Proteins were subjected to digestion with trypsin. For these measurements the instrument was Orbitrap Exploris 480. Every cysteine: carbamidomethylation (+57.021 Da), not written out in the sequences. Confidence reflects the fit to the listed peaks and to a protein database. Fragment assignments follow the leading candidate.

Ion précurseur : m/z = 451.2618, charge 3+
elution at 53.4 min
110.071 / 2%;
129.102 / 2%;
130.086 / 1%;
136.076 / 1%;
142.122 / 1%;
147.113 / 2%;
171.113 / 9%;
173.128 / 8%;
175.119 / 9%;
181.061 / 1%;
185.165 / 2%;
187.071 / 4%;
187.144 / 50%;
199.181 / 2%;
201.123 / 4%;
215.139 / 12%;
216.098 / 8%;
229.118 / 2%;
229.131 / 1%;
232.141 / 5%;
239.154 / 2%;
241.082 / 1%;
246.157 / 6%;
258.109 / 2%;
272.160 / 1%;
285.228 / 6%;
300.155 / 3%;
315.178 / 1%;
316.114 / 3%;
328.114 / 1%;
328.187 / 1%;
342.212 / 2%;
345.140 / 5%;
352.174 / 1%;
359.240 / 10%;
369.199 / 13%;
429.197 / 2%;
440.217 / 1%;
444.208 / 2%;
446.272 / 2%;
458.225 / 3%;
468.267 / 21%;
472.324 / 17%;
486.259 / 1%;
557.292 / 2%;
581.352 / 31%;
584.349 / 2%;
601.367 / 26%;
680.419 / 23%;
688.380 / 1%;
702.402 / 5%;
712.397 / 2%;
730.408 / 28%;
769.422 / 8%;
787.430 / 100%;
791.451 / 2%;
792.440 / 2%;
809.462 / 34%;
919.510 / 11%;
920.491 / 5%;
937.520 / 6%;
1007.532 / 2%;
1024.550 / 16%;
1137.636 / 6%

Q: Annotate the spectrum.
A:
175.12: y1 +R
232.14: y2 +G
369.20: y3 +H
468.27: y4 +V
581.35: y5 +I
680.42: y6 +V
809.46: y7 +E
937.52: y8 +Q
1024.55: y9 +S
1137.64: y10 +L
215.14: b2 +TL
352.17: y3-NH3
791.45: y7-H2O
792.44: y7-NH3
919.51: y8-H2O
920.49: y8-NH3
1007.53: y9-NH3
187.14: a2
173.13: internal-LS-CO
201.12: internal-LS
216.10: internal-SQ
229.12: internal-EV
258.11: internal-QE
345.14: internal-SQE
444.21: internal-SQEV
458.23: internal-LSQE
110.07: immonium H

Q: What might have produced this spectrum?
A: TLLSQEVIVHGR, 99%

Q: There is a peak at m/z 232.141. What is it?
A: The signal at m/z 232.141 corresponds to y2, namely the last 2 residues (GR), charge 1+.